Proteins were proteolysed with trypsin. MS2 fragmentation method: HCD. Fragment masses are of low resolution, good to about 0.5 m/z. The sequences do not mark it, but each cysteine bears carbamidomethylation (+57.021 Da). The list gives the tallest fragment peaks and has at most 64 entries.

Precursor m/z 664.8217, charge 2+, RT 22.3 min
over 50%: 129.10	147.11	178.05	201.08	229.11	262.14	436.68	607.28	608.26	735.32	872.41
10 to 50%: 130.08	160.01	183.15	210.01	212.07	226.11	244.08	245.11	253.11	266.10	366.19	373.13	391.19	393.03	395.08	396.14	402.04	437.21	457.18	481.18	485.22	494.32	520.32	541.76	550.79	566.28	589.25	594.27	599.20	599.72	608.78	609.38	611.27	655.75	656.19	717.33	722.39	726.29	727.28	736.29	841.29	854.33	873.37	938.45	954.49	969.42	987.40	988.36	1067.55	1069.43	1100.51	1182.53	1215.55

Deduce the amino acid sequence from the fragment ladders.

The neutral mass of the precursor (m/z 664.8217, 2+) is 1327.629 Da.

y series (read from the C-terminus; start 19.018, water plus a proton):
y1 147.11: +128.09 = K/Q
y2 262.14: +115.03 = D
y3 391.19: +129.05 = E
y4 520.32: +129.13 = E
y5 607.28: +86.96 = S
y6 735.32: +128.04 = K/Q
y7 872.41: +137.09 = H
y8 987.40: +114.99 = D
y9 1100.51: +113.11 = L/I
y10 1215.55: +115.04 = D
Delta mass, final y ion to intact peptide (MH+): 113.09 = L/I

b ions: N-terminus first, starting mass one proton (1.007):
b2 229.11: +228.10 = a gap consistent with D + L/I, or E + V, or M + P, or N + N
b4 457.18: +228.07 = a gap consistent with D + L/I, or E + V, or M + P, or N + N
b5 594.27: +137.09 = H
b6 722.39: +128.12 = K/Q
b8 938.45: +216.06 = a gap consistent with D + T, or E + S
b9 1067.55: +129.10 = E
b10 1182.53: +114.98 = D
From the end of the b ladder to the whole peptide (MH+, less water): 128.10 = K/Q

The peptide that matches is LDLDHKSEEDK, with a calculated mass of 1327.626 Da. Caveat: nothing in these steps tells L from I or K from Q.

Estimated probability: 99%
Peaks accounted for: 129.10 is y1-H2O, 147.11 is y1, 201.08 is a2, 229.11 is b2, 244.08 is y2-H2O, 245.11 is y2-NH3, 262.14 is y2, 373.13 is y3-H2O, 391.19 is y3, 436.68 is y7^2, 457.18 is b4, 494.32 is y8^2, 520.32 is y4, 550.79 is y9^2, 566.28 is a5, 589.25 is y5-H2O, 594.27 is b5, 607.28 is y5, 608.26 is y5 iso1, 655.75 is parent-H2O^2, 717.33 is y6-H2O, 722.39 is b6, 735.32 is y6, 736.29 is y6 iso1, 872.41 is y7, 873.37 is y7 iso1, 938.45 is b8, 969.42 is y8-H2O, 987.40 is y8, 988.36 is y8 iso1, 1067.55 is b9, 1100.51 is y9, 1182.53 is b10, 1215.55 is y10